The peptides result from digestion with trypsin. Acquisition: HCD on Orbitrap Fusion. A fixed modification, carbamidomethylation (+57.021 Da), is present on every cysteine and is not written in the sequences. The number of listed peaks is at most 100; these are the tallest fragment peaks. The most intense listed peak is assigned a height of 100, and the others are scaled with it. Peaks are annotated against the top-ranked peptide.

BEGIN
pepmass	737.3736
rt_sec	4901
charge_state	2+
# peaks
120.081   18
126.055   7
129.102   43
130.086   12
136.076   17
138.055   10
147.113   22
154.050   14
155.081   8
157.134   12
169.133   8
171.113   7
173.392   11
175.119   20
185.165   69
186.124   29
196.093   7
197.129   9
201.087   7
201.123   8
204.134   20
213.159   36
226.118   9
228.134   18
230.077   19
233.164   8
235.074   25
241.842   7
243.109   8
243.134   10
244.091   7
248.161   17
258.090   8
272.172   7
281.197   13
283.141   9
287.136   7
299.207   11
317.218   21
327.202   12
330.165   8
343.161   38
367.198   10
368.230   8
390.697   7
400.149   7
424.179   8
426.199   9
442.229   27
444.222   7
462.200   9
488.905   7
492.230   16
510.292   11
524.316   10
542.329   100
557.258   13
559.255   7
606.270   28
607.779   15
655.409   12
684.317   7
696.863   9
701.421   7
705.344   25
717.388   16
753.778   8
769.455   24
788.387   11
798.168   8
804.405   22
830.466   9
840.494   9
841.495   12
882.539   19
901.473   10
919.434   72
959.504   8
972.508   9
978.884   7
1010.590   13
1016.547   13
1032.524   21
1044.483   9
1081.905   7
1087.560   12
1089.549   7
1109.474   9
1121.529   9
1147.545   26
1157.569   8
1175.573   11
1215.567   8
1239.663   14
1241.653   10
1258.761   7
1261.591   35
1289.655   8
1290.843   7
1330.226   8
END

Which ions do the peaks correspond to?
129.102 = y1-H2O; 130.086 = y1-NH3; 147.113 = y1; 185.165 = a2; 213.159 = b2; 248.161 = y2; 299.207 = a3; 327.202 = b3; 343.161 = internal-LND; 442.229 = b4; 492.230 = y4; 606.270 = y5; 705.344 = y6; 804.405 = y7; 919.434 = y8; 1032.524 = y9; 1147.545 = y10; 1261.591 = y11

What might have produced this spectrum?
VLNDIDVVNEDTK
Confidence in the match: secure

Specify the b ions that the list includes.
b2, b3 and b4.

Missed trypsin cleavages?
No site was missed.

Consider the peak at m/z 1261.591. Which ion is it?
You are looking at y11 at m/z 1261.591, which corresponds to the last 11 residues (NDIDVVNEDTK), charge 1+.

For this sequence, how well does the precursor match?
Compared with the calculated m/z (737.3752), the error amounts to -2.2 ppm.